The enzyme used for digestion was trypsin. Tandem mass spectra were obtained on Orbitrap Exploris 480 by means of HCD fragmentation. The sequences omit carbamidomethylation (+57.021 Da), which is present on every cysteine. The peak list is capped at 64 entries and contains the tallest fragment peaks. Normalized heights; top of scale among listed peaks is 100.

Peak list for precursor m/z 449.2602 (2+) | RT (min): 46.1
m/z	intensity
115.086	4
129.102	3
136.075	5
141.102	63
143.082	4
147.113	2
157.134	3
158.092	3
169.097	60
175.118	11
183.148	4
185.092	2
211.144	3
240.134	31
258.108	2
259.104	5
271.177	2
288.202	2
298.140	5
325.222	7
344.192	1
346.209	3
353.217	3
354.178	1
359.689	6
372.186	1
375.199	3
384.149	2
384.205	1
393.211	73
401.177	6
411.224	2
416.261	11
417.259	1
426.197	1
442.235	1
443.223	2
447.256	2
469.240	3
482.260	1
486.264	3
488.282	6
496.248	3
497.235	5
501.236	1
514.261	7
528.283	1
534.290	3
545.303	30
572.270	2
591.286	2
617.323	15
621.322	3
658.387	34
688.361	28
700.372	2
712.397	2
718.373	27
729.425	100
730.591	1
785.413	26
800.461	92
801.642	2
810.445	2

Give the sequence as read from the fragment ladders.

The precursor at m/z 449.2602, charge 2+, has a neutral mass of 896.506 Da.

Reading from the C-terminal end, the y series starts at water plus a proton (19.018):
y1 175.118: +156.100 = R
y2 288.202: +113.084 = L/I
y3 416.261: +128.059 = Q
y4 545.303: +129.042 = E
y5 658.387: +113.084 = L/I
y6 729.425: +71.038 = A
y7 800.461: +71.036 = A
Last y ion to MH+: 97.05 = P

b ions read from the N-terminal end; the starting point is a proton (1.007):
b2 169.097: +168.090 = a gap (could be A + P, in either order)
b3 240.134: +71.037 = A
b4 353.217: +113.083 = L/I
b5 482.260: +129.043 = E
The gap from the last b ion to the whole peptide (MH+, less water) is 397.24, which corresponds to a gap, not read here

This spectrum was matched to PAAIEQLR, which has a computed mass of 896.508 Da. The steps do not tell L from I, so the letters chosen there are not shown by the ladders.

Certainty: confident, 99%
Marked peaks: 175.118: y1 +R | 288.202: y2 +L | 416.261: y3 +Q | 545.303: y4 +E | 658.387: y5 +I | 729.425: y6 +A | 800.461: y7 +A | 169.097: b2 +PA | 240.134: b3 +A | 353.217: b4 +I | 482.260: b5 +E | 158.092: y1-17 | 271.177: y2-17 | 712.397: y6-17 | 141.102: a2 | 325.222: a4 | 115.086: internal AA-28 | 143.082: internal AA | 258.108: internal EQ